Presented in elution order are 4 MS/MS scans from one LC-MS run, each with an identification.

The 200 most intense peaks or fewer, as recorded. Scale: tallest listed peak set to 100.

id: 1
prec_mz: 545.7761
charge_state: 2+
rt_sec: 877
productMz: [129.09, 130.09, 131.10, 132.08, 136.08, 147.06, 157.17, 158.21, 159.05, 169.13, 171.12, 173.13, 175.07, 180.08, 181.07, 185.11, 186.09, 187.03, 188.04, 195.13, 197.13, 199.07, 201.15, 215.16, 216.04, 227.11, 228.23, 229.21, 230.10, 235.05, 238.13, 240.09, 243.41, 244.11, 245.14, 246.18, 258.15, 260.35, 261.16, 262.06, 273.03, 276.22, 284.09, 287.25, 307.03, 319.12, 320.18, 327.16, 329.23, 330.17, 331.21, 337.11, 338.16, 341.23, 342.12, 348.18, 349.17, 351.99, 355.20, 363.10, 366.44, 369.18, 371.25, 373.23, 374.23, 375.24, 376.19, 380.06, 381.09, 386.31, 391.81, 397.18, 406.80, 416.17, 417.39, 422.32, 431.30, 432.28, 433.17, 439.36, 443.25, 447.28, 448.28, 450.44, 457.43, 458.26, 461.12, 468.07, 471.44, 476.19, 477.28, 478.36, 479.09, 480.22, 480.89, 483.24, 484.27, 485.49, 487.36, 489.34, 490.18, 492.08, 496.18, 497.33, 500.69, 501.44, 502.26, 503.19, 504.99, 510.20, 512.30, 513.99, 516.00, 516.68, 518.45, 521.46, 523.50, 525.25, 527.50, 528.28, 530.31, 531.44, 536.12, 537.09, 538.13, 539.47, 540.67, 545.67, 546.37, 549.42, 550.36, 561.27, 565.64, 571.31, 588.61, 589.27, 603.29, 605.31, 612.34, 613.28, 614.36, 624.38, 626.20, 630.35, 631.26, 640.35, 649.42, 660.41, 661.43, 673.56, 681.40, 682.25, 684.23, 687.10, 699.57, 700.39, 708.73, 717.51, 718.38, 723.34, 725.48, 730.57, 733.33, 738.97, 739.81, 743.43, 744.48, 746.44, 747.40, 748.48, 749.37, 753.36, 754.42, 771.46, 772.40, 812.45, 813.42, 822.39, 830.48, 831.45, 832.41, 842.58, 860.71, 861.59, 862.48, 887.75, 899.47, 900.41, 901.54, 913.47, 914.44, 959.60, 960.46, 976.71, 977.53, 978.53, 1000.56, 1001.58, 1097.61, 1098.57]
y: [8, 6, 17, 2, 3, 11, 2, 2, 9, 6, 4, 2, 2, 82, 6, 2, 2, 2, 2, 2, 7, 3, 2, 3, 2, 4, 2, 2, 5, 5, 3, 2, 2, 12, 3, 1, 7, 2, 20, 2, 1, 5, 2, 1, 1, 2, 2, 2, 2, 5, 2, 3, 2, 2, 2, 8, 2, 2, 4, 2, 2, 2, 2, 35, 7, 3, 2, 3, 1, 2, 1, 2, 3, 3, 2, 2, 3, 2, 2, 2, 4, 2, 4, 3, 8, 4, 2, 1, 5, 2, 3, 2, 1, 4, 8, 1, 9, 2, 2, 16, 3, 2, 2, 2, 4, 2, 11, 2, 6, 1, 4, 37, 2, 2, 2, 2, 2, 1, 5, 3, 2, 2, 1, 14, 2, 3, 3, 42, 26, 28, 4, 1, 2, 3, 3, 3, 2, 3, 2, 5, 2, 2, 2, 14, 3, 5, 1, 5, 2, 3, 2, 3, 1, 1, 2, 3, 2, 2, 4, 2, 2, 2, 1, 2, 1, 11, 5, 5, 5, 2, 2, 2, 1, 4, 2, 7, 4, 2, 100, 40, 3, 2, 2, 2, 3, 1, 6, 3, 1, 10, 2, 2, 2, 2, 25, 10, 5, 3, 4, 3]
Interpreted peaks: 129.09 -> y1-H2O | 147.06 -> y1 | 244.11 -> b2-NH3 | 258.15 -> y2-H2O | 261.16 -> b2 | 276.22 -> y2 | 320.18 -> a3 | 330.17 -> b3-H2O | 348.18 -> b3 | 355.20 -> y3-H2O | 373.23 -> y3 | 374.23 -> y3 M+1 | 443.25 -> b4-H2O | 484.27 -> y4-H2O | 489.34 -> y8^2 | 502.26 -> y4 | 503.19 -> y4 M+1 | 537.09 -> p-H2O^2 | 571.31 -> b5-H2O | 589.27 -> b5 | 613.28 -> y5-NH3 | 614.36 -> y5-NH3 M+1 | 630.35 -> y5 | 631.26 -> y5 M+1 | 700.39 -> b6-H2O | 718.38 -> b6 | 743.43 -> y6 | 744.48 -> y6 M+1 | 812.45 -> y7-H2O | 830.48 -> y7 | 831.45 -> y7 M+1 | 960.46 -> y8-NH3 | 977.53 -> y8 | 978.53 -> y8 M+1
Best candidate: IM(+15.99)SLQEPEK 0.99
Modifications: oxidation on M2; Protein's organism: Ruminiclostridium cellulolyticum; Observed mass: 1089.538 Da

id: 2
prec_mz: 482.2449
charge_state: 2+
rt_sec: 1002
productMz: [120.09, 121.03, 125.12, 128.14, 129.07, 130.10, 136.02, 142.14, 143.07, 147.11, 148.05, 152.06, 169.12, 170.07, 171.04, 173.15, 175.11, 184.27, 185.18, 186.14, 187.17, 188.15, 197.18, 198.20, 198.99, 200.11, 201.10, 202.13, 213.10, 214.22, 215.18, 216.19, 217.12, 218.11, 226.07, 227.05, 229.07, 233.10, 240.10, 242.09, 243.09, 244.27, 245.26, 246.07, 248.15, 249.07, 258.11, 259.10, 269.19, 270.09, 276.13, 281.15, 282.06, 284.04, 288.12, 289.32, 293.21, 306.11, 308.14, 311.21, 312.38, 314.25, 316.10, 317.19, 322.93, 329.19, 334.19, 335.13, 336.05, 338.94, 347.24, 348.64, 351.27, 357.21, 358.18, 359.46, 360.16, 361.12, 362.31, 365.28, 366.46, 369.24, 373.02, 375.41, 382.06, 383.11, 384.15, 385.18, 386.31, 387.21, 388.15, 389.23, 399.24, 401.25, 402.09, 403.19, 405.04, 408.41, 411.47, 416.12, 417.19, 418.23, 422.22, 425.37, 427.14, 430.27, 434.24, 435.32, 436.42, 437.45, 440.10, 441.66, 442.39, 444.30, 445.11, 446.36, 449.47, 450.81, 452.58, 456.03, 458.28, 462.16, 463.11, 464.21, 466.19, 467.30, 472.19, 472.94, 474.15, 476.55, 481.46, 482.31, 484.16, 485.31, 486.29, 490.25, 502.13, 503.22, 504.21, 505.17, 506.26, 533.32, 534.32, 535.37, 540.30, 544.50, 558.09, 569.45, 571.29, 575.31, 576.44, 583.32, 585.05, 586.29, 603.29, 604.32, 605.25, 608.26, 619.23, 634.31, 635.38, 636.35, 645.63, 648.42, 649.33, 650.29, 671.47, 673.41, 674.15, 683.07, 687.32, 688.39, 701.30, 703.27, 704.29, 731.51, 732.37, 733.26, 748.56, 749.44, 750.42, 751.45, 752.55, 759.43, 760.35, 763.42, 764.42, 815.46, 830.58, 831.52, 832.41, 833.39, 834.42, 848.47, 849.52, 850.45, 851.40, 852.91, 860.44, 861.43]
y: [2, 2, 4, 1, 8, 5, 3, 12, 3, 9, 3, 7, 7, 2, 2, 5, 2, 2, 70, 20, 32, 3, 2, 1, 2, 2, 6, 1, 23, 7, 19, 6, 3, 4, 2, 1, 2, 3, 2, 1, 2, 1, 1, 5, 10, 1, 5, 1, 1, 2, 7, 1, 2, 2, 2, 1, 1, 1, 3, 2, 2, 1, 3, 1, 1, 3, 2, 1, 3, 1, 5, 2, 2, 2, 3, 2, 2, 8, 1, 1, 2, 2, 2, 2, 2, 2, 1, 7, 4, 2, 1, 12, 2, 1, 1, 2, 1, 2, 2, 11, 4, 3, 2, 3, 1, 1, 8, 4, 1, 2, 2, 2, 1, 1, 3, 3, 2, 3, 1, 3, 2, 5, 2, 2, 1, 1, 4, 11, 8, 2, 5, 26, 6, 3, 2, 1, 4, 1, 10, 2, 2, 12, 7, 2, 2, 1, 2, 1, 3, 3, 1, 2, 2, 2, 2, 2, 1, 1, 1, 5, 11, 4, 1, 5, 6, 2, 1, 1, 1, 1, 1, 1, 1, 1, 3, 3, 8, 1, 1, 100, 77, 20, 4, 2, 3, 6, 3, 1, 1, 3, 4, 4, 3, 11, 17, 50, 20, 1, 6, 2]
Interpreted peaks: 147.11 -> y1 | 187.17 -> a2 | 197.18 -> b2-H2O | 215.18 -> b2 | 276.13 -> y2 | 311.21 -> b3-H2O | 329.19 -> b3 | 389.23 -> y3 | 504.21 -> y4 | 505.17 -> y4 M+1 | 575.31 -> b5 | 576.44 -> b5 M+1 | 635.38 -> y5 | 636.35 -> y5 M+1 | 732.37 -> y6-NH3 | 733.26 -> y6-NH3 M+1 | 749.44 -> y6 | 832.41 -> y7-H2O | 833.39 -> y7-NH3 | 834.42 -> y7-NH3 M+1 | 850.45 -> y7 | 851.40 -> y7 M+1
Best candidate: LTNMDIEK 0.99
Modifications: none; Protein's organism: Ruminiclostridium cellulolyticum; Observed mass: 962.475 Da

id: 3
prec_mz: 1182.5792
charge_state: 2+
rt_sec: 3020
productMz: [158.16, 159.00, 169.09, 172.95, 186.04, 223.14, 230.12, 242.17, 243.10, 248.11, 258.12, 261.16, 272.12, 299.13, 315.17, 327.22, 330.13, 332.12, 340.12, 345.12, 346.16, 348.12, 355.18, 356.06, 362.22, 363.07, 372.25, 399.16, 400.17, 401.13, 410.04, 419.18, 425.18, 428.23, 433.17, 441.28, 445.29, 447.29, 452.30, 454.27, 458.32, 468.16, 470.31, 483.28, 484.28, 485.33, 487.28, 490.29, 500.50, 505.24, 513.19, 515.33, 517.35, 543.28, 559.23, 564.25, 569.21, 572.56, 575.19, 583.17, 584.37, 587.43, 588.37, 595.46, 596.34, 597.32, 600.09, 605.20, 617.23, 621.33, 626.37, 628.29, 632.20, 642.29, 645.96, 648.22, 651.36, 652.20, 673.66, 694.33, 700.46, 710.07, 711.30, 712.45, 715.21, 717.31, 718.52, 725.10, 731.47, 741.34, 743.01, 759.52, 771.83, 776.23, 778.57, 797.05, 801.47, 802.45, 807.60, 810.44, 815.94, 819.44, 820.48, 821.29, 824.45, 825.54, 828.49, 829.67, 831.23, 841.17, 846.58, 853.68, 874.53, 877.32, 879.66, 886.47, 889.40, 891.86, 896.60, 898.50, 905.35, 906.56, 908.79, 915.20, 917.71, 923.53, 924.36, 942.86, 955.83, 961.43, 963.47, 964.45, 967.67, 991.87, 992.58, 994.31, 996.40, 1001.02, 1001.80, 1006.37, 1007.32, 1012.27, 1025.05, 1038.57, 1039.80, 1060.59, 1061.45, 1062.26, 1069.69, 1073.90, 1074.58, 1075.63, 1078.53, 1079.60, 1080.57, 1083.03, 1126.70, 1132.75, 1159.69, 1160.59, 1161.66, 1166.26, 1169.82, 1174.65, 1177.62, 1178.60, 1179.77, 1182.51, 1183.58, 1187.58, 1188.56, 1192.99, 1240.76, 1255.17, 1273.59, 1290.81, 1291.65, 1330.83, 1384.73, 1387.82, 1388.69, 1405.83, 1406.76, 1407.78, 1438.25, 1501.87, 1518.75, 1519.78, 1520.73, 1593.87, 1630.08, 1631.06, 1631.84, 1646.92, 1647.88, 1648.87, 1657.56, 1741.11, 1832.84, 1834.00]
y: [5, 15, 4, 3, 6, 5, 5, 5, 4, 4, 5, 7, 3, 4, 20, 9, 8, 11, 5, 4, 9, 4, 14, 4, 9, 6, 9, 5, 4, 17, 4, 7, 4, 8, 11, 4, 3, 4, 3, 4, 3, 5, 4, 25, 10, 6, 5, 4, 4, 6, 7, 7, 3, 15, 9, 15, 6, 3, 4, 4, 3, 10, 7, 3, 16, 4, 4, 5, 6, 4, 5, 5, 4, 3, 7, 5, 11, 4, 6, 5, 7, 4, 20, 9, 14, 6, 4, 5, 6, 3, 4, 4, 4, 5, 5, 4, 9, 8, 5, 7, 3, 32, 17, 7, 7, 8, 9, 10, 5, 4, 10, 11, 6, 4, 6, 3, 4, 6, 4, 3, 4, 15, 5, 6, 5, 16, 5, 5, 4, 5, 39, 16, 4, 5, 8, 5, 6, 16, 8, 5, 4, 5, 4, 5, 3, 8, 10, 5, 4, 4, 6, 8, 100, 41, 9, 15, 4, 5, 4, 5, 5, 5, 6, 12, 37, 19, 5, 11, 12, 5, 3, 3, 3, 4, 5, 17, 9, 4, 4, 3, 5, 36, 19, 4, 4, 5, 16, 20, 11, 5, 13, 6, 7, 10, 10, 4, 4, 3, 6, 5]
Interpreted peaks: 159.00 -> Imm-W | 248.11 -> y2 | 346.16 -> b3-H2O | 362.22 -> y3 | 433.17 -> y4 or a4 | 564.25 -> y5 | 651.36 -> y6 | 652.20 -> y6 M+1 | 700.46 -> b6-H2O | 801.47 -> y8-H2O | 819.44 -> y8 | 820.48 -> y8 M+1 | 828.49 -> b7-H2O | 846.58 -> b7 | 906.56 -> y9 | 963.47 -> y10 | 964.45 -> y10 M+1 | 1001.02 -> y19^2 | 1060.59 -> y11-H2O | 1061.45 -> y11-NH3 | 1062.26 -> y11-NH3 M+1 | 1074.58 -> b9 | 1078.53 -> y11 | 1079.60 -> y11 M+1 | 1160.59 -> y12-NH3 | 1177.62 -> y12 | 1178.60 -> y12 M+1 | 1187.58 -> b10 | 1188.56 -> b10 M+1 | 1290.81 -> y13 | 1291.65 -> y13 M+1 | 1384.73 -> b12-NH3 | 1388.69 -> y14-NH3 | 1405.83 -> y14 | 1406.76 -> y14 M+1 | 1518.75 -> y15 | 1646.92 -> y16 | 1647.88 -> y16 M+1 | 1832.84 -> y17 | 1834.00 -> y17 M+1
Best candidate: ISYPAWQIDLVDGSPASMANTK 0.99
Modifications: none; Protein's organism: Ruminiclostridium cellulolyticum; Observed mass: 2363.144 Da

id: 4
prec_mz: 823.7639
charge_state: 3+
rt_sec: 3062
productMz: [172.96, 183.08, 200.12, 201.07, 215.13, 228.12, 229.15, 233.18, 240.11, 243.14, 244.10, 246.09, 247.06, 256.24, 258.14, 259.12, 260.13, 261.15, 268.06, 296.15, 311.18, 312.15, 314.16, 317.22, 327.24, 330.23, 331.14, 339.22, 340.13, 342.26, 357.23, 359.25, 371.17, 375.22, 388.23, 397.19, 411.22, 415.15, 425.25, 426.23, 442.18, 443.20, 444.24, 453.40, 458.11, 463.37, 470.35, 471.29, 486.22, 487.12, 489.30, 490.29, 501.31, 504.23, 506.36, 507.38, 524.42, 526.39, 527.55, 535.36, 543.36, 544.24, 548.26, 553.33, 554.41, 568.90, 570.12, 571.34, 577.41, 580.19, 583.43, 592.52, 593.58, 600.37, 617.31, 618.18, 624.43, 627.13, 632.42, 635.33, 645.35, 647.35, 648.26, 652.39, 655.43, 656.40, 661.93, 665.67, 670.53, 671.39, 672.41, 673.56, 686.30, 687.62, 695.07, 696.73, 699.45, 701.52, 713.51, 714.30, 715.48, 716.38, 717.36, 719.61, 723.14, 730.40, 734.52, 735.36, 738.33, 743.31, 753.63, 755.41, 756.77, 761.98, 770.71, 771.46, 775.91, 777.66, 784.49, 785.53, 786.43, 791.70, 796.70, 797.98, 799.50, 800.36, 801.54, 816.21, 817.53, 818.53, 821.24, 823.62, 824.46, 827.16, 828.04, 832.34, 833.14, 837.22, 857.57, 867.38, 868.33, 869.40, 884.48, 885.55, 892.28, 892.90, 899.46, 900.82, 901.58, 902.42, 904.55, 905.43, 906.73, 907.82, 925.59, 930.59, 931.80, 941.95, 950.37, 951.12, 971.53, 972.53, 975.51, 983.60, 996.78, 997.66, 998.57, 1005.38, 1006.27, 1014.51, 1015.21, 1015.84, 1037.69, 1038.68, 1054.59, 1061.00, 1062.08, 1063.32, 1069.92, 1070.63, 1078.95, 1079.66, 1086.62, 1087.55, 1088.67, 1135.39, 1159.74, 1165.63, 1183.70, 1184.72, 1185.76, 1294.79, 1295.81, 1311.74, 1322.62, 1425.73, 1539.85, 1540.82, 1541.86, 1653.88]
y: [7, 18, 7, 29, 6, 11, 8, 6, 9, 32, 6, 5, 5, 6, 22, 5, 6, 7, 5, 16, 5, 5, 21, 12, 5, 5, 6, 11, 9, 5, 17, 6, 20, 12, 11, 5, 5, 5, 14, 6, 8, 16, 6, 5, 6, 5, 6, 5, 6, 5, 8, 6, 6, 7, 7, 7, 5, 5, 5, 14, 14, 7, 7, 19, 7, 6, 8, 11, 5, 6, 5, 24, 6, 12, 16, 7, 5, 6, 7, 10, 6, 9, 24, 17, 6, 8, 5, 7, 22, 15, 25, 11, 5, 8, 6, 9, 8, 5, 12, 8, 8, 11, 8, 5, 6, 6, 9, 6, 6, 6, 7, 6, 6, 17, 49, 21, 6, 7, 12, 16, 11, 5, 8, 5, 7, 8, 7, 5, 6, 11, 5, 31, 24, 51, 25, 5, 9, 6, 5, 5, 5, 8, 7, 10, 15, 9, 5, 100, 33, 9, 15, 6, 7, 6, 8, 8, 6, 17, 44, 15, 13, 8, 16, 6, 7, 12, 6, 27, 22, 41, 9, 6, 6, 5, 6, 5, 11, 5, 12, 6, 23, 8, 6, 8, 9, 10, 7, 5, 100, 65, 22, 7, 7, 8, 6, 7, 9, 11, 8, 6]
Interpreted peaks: 183.08 -> b2-H2O | 201.07 -> b2 | 260.13 -> y2 | 296.15 -> b3-H2O | 314.16 -> b3 | 317.22 -> y3 | 388.23 -> y4 | 425.25 -> b4-H2O | 443.20 -> b4 | 444.24 -> b4 M+1 | 535.36 -> y5 | 553.33 -> b5-H2O | 554.41 -> b5-H2O M+1 | 571.34 -> b5 | 592.52 -> y11^2 | 652.39 -> b6-H2O | 656.40 -> y12^2 | 672.41 -> y6 | 673.56 -> y6 M+1 | 713.51 -> y13^2 | 770.71 -> y14^2 | 784.49 -> b14-H2O^2 | 785.53 -> y7 | 800.36 -> b7-NH3 | 827.16 -> y15^2 | 884.48 -> y8 | 900.82 -> y16^2 | 930.59 -> b8 | 950.37 -> y17^2 | 971.53 -> y9 | 972.53 -> y9 M+1 | 1014.51 -> y18^2 | 1086.62 -> y10 | 1135.39 -> y20^2 | 1183.70 -> y11 | 1184.72 -> y11 M+1 | 1311.74 -> y12 | 1425.73 -> y13 | 1539.85 -> y14 | 1540.82 -> y14 M+1
Best candidate: EALEQVFINNQPDSVIHFAGLK 0.99
Modifications: none; Protein's organism: Ruminiclostridium cellulolyticum; Observed mass: 2468.270 Da

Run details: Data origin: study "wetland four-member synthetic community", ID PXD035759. Proteins were cut into peptides with trypsin. For these measurements the instrument was LTQ Orbitrap Elite and fragmentation was done by HCD. The fragment scans are low resolution (about ±0.5 m/z).